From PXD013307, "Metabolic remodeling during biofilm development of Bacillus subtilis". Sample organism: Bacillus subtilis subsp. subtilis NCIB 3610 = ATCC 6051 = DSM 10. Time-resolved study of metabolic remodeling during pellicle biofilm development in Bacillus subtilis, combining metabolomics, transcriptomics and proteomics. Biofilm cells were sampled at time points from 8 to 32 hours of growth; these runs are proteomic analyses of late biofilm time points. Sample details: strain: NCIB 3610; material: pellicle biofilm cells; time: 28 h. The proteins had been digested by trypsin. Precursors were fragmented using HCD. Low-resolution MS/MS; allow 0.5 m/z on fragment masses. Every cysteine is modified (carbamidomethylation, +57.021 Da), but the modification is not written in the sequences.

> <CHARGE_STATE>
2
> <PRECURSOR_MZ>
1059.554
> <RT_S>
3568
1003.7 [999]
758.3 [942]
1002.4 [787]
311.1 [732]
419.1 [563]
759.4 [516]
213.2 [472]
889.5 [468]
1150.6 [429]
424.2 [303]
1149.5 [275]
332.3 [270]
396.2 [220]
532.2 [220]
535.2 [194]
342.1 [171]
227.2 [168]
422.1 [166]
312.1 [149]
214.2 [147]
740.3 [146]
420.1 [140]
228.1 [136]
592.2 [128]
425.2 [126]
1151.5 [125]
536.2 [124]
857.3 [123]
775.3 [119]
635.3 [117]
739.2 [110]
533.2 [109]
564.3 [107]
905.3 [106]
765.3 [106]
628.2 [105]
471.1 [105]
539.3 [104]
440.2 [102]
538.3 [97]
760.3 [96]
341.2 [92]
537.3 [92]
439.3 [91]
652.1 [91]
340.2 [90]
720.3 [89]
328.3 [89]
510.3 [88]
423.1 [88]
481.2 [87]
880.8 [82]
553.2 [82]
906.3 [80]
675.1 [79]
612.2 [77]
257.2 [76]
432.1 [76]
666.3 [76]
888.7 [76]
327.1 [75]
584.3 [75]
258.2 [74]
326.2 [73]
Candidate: LVEPVNLGM(ox)FPFPEISGQK (confidence 99%)
Modified residues: oxidation on M9 | Calculated monoisotopic mass: 2117.0867 Da | Matched intensity: 38% | Cleavages seen: 11 of 18 | From protein: Uncharacterized ABC transporter extracellular-binding protein YurO (yurO, O32156) | Observed mass: 2117.093 Da
Assigned peaks: 758.3 y7; 1002.4 y9; 419.1 y4; 759.4 y7 isotope; 213.2 b2; 1149.5 y10; 532.2 y5; 342.1 b3; 420.1 y4 isotope; 635.3 b6-NH3; 905.3 y8; 765.3 b7; 538.3 b5; 439.3 b4; 510.3 a5; 257.2 y2-H2O